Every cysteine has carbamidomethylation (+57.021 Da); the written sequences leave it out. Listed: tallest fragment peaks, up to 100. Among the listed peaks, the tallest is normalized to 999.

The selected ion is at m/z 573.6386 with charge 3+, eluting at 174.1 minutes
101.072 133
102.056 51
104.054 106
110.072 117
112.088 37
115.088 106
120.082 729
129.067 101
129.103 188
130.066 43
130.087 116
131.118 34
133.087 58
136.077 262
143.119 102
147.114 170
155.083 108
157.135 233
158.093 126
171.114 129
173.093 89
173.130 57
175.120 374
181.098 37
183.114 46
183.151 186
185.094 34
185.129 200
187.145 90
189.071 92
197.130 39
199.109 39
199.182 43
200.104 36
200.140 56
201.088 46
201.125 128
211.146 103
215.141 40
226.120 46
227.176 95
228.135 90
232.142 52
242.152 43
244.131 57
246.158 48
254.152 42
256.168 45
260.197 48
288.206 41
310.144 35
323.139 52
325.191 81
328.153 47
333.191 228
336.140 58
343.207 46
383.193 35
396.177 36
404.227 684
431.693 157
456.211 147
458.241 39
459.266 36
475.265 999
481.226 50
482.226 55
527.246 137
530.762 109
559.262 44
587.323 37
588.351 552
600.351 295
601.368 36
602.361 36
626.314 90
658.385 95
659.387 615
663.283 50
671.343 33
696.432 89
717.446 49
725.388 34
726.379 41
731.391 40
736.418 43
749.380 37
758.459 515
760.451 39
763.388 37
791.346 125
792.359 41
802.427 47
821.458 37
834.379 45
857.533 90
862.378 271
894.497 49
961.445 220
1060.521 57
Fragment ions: y5 475.265, Imm-F 120.082, y4 404.227, y7 659.387, y6 588.351, y8 758.459, y1 175.120, b8 862.378, int AL-CO 157.135, y3 333.191, b9 961.445, int AL 185.129, int PTEQ 456.211, int PTEQA 527.246, Imm-Q 101.072, int AV 171.114, y1-NH3 158.093, b7 791.346, int AT-H2O 155.083, Imm-M 104.054, int AV-CO 143.119, b2 189.071, y9 857.533, int AT 173.093, b3 336.140, b10 1060.521, int AAT 244.131, y2 232.142, Imm-E 102.056, b6 663.283, int PTE 328.153, int AAT-H2O 226.120, int ALA 256.168, int PT 199.109, y5-NH3 458.241, Imm-R-NH3 112.088, int PT-H2O 181.098, int QA 200.104, int PTE-H2O 310.144
Likeliest peptide: MGFPTEQAVVALAATGR
Probability correct: 99%
Mods: none
Molecular formula: C75H123N21O23S
Protein: Rhomboid domain-containing protein 3 (RHBDD3, Q9Y3P4)
Protein positions: 335-351
Species: Homo sapiens
Observed mass: 1717.894 Da

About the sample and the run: Source organism: Homo sapiens. Sample details: method: Q Exactive, LC-MS/MS. Proteins were cut into peptides with trypsin. The fragments were produced by HCD.